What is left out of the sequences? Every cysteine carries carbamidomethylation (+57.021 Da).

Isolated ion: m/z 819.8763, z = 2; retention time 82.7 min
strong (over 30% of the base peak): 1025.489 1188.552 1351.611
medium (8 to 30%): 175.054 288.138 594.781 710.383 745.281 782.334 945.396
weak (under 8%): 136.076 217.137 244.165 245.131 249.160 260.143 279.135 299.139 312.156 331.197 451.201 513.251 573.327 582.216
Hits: {"[Carbamyl]-MLYYGEEHELSPK": "probable, 85%"}
Backbone bonds with an ion: 8 of 12
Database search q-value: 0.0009
From protein: Laminin subunit alpha-4 (LAMA4, Q16363)
Taxon: Homo sapiens
Observed mass: 1637.738 Da
Fragment matches: 244.165 [y2], 331.197 [y3], 573.327 [y5], 710.383 [y6], 1025.489 [y9], 513.251 [y9^2], 1188.552 [y10], 594.781 [y10^2], 1351.611 [y11], 175.054 [b1], 288.138 [b2], 451.201 [b3], 260.143 [a2], 136.076 [imm Y]

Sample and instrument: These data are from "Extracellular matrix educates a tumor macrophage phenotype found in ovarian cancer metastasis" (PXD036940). Source organism: Homo sapiens. Conditions of this sample: clinical group: ovarian cancer metastasis; extract: ECM enrichment, urea solubilization, trypsin digest. Cleavage enzyme: trypsin. Analysis was carried out on Q Exactive.